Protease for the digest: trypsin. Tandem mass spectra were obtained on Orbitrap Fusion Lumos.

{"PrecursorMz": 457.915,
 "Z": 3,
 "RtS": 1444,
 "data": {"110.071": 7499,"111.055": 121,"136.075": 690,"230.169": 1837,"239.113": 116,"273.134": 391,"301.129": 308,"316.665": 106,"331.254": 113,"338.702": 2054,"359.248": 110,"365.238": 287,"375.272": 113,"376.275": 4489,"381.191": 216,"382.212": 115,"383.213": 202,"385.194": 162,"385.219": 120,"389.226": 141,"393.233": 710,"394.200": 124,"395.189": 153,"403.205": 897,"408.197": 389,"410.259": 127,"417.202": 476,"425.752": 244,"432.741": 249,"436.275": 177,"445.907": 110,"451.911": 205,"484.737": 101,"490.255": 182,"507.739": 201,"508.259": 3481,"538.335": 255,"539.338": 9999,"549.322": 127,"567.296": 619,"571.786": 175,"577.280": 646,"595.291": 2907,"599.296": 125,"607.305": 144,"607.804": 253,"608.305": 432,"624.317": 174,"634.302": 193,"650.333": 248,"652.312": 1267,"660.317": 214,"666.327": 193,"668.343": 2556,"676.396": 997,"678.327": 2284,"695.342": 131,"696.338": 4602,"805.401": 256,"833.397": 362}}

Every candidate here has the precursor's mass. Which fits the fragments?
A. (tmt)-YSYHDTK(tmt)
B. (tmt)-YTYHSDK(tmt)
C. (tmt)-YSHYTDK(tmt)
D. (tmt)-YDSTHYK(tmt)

(tmt)-YDSTHYK(tmt), option D. Matched b and y ion counts: 3 for A, 3 for B, 3 for C and 13 for D.

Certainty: very high
Peak assignments:
- H immonium, 110.071
- Y immonium, 136.075
- whole tag, 230.169
- internal-TH, 239.113
- internal-HY-CO, 273.134
- internal-HY, 301.129
- y3++, 338.702
- y1-NH3, 359.248
- a1, 365.238
- y1, 376.275
- y4++, 389.226
- b1, 393.233
- b5-H2O++, 408.197
- b5++, 417.202
- y5++, 432.741
- prec-H2O+++, 451.911
- y6++, 490.255
- b2, 508.259
- y2, 539.338
- a3, 567.296
- b3-H2O, 577.280
- b3, 595.291
- a4, 668.343
- y3, 676.396
- b4-H2O, 678.327
- b4, 696.338
- a5, 805.401
- b5, 833.397